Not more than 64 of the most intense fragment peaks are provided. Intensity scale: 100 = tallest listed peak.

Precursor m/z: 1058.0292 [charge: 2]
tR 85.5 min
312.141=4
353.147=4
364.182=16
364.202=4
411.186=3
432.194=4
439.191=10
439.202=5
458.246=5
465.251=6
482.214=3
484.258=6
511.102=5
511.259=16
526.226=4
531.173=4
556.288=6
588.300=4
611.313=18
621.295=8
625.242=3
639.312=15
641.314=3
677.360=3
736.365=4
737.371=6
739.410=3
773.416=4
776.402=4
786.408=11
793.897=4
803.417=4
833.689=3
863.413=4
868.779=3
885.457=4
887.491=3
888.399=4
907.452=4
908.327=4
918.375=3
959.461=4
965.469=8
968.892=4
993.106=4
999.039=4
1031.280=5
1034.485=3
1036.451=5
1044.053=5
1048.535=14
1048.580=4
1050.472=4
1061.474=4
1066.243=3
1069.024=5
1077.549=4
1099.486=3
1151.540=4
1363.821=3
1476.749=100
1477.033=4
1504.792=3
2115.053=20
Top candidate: SIYFQPPSFYVSAQDLPR (prob. 0.90)
Species: Bos taurus
Neutral mass: 2114.044 Da
Annotation: 786.408: y7, 1048.535: y9, 1476.749: y13, 364.182: b3, 511.259: b4, 639.312: b5, 736.365: b6, 611.313: y5-NH3, 793.897: y14-H2O^2, 621.295: b5-H2O, 2115.053: parent

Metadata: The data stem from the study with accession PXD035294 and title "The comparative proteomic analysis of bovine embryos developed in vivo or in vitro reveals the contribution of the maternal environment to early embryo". Sampled organism(s): Bos taurus. Sample conditions: material: pool of 4 embryos; time: 4-6 cell stage. The digest was prepared with trypsin. Which instrument? timsTOF.